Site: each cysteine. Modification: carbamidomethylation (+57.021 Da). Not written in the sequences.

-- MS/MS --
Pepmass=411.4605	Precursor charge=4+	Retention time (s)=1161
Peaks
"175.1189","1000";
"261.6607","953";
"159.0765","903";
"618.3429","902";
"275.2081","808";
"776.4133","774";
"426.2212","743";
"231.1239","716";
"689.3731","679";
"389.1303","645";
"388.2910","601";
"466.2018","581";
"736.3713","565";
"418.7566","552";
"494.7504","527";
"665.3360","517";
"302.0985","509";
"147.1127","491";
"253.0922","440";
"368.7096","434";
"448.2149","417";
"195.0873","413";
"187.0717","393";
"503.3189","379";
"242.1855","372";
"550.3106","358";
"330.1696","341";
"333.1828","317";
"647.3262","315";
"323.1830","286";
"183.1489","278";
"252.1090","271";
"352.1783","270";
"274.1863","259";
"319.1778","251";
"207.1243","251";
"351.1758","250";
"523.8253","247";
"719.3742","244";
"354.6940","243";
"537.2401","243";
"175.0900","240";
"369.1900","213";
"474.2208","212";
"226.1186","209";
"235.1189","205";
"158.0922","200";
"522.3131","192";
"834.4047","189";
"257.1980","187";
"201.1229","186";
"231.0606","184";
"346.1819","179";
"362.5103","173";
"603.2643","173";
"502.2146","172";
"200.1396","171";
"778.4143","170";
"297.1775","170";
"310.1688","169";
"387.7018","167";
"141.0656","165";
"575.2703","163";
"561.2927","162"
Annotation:
* 147.1127 = y1 +K
* 275.2081 = y2 +K
* 388.2910 = y3 +L
* 503.3189 = y4 +D
* 618.3429 = y5 +D
* 689.3731 = y6 +A
* 776.4133 = y7 +S
* 200.1396 = b2 +AK
* 550.3106 = b6
* 665.3360 = b7 +D
* 736.3713 = b8 +A
* 257.1980 = y2-H2O
* 647.3262 = b7-H2O
* 522.3131 = a6
* 252.1090 = int. HGG
* 302.0985 = int. ADD
* 323.1830 = int. KHG
* 351.1758 = int. HGGV
* 389.1303 = int. SADD
Candidate sequences: {"AKHGGVDAMSADDLKK": "99%"}
PTMs: none; Elemental formula: C68H115N21O24S; Monoisotopic mass: 1641.8145 Da; Share of listed intensity explained: 37%; Source protein: Ribosomal protein (MMYC01_210584, A0A175VN17); Residues: 77-92; Organism: Madurella mycetomatis

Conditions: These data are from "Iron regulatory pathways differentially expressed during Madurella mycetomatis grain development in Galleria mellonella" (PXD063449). The sample originates from Madurella mycetomatis. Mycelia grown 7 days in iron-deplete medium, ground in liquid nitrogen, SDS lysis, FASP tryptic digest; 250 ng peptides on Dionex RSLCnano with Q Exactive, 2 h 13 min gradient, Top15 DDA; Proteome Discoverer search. Sample details: strain: MM55; material: mycelia; treatment: iron limitation; time: 7 days; medium: iron-deplete yeast nitrogen base with glucose and glutamine, pH 6.5; extract: SDS lysate, FASP tryptic digest. Enzyme used for proteolysis: trypsin. Measured on Q Exactive (HCD).